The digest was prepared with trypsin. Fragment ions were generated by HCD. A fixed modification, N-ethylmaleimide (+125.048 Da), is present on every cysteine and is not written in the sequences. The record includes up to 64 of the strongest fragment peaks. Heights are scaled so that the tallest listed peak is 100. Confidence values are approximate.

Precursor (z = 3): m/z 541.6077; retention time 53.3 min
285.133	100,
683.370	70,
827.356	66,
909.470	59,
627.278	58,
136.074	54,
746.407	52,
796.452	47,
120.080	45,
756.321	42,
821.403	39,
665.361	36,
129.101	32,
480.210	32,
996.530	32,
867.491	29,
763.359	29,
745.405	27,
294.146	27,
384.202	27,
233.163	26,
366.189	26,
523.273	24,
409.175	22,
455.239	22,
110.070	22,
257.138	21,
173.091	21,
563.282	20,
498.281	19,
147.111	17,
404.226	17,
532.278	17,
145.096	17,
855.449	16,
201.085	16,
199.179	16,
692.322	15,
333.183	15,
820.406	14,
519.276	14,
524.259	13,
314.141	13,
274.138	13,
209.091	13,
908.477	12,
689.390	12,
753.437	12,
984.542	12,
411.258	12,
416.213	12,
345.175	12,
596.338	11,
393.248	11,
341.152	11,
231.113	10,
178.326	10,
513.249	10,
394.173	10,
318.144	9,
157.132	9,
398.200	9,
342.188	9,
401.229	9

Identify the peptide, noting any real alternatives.
KPIEQSLAEFADM[Oxidation]K
Assignment confidence: firm

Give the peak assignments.
147.111: y1+; 294.146: y2+; 409.175: y3+; 480.210: y4+; 627.278: y5+; 314.141: y5++; 756.321: y6+; 827.356: y7+; 596.338: b5+; 683.370: b6+; 342.188: b6++; 796.452: b7+; 867.491: b8+; 996.530: b9+; 129.101: y1-H2O+; 345.175: y3-CH4SO+; 416.213: y4-CH4SO+; 563.282: y5-CH4SO+; 692.322: y6-CH4SO+; 763.359: y7-CH4SO+; 665.361: b6-H2O+; 333.183: b6-H2O++; 120.080: imm F

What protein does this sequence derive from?
glutamine--tRNA ligase (RHTO0S_06e09406g, A0A061B4Y7, Rhodotorula toruloides), residues 378 to 391 (not unique: other genes encoding it, 2).

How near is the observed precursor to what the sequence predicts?
A theoretical m/z of 541.6080 puts the error at -0.5 ppm.

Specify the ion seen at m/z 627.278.
The peak at m/z 627.278 is y5+: the last 5 residues (FADMK), charge 1+.